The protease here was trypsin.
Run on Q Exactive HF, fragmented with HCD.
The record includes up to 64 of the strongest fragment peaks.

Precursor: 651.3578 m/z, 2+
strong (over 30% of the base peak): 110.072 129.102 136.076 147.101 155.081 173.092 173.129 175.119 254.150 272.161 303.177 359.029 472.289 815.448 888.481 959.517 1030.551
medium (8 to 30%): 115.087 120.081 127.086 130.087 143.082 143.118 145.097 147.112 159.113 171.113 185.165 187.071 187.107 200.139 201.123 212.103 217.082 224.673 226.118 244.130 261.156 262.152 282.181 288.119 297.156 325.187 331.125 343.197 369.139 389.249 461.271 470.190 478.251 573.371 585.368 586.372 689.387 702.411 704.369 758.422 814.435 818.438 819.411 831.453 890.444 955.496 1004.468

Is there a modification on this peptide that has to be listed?
No, none.

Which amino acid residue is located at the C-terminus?
Arginine [R].

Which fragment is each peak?
145.097 = a2 | 155.081 = b2-H2O | 173.092 = b2 | 175.119 = y1 | 254.150 = b3-H2O | 272.161 = b3 | 325.187 = b4-H2O | 343.197 = b4 | 389.249 = y3 | 573.371 = y5 | 702.411 = y6 | 814.435 = y7-NH3 | 831.453 = y7 | 888.481 = y8 | 959.517 = y9 | 1030.551 = y10

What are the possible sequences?
* ATVAAGEEALTIR (firm)

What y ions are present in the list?
y1, y3, y5, y6, y7, y8, y9 and y10.

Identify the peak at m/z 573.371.
The ion y5 accounts for m/z 573.371: the last 5 residues (ALTIR), charge 1+.

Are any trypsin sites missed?
Count: 0.

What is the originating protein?
Autolysin (P31178), residues 102 to 114; number of other genes with the same peptide: 2.